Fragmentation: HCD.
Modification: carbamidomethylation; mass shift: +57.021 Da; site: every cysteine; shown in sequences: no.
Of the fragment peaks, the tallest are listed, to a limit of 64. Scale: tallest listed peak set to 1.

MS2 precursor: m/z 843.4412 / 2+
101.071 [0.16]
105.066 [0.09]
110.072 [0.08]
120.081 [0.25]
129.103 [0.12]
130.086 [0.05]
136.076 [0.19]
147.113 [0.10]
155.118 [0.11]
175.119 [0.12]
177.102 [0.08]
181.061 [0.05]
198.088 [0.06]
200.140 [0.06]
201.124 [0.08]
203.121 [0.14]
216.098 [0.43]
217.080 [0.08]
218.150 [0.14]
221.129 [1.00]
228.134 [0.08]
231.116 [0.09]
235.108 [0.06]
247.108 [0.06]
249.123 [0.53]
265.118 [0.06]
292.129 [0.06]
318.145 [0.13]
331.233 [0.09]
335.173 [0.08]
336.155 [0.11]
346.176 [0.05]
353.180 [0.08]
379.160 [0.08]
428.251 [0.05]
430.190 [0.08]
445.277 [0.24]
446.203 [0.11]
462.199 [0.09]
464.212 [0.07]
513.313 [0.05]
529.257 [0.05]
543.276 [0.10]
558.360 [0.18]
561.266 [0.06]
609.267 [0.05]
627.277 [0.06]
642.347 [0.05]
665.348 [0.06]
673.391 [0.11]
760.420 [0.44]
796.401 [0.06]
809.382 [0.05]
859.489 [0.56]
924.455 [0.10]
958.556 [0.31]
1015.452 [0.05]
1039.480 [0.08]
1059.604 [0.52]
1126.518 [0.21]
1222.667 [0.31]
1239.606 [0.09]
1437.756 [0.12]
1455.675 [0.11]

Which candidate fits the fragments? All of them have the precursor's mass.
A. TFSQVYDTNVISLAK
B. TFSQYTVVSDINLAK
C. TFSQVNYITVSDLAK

Selected: B, TFSQYTVVSDINLAK. b and y ions with a match: 8 for A, 16 for B and 8 for C.

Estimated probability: 0.99
Peak assignments:
Q immonium 101.071
F immonium 120.081
y1-H2O 129.103
y1-NH3 130.086
Y immonium 136.076
y1 147.113
internal SQ-H2O 198.088
y2-H2O 200.140
y2-NH3 201.124
internal SQ 216.098
y2 218.150
a2 221.129
internal IN 228.134
b2-H2O 231.116
internal FS 235.108
internal YT-H2O 247.108
b2 249.123
internal YT 265.118
internal QY 292.129
b3-H2O 318.145
y3 331.233
b3 336.155
internal SQY 379.160
y4-NH3 428.251
internal SDIN 430.190
y4 445.277
b4-H2O 446.203
b4 464.212
y5 558.360
b5-H2O 609.267
b5 627.277
y6 673.391
y7 760.420
b7-H2O 809.382
y8 859.489
y9 958.556
y10 1059.604
y11 1222.667
y13 1437.756